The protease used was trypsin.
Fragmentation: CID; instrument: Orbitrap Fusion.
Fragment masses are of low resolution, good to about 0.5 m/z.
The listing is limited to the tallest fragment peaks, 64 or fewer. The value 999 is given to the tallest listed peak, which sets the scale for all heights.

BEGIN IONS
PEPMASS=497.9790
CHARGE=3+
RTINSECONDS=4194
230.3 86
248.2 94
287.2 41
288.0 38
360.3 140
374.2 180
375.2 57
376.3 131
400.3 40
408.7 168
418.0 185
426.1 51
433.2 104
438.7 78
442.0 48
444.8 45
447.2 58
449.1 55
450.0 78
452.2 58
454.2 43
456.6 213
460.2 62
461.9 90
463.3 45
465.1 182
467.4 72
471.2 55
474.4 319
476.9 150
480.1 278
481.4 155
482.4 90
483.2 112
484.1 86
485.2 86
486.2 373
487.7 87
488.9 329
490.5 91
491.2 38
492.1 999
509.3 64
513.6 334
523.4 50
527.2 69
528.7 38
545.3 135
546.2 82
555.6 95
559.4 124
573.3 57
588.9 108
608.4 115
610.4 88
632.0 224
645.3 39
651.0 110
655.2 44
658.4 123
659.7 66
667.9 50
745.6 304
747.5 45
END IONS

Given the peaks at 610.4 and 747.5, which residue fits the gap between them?
The gap equals 137.1 and corresponds to histidine (H), which has a residue mass of 137.1.

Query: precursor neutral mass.
1490.915 Da, obtained as 3 × (m/z − 1.00728).

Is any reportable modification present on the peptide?
Reportable modification: yes; a TMT 6/10/11-plex tag on the N-terminus and acetylation on K8.

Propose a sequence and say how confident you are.
[TMT6plex]-IGLPHSIK[Acetyl]LSR
Certainty: 99%

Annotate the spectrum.
374.2	b5^2+
400.3	b2
418.0	b6^2+
442.0	y7^2+
474.4	b7^2+
490.5	y8^2+
492.1	precursor-H2O^3+
513.6	b3
545.3	y4
559.4	b8^2+
610.4	b4
658.4	y5
659.7	b10^2+
745.6	y6
747.5	b5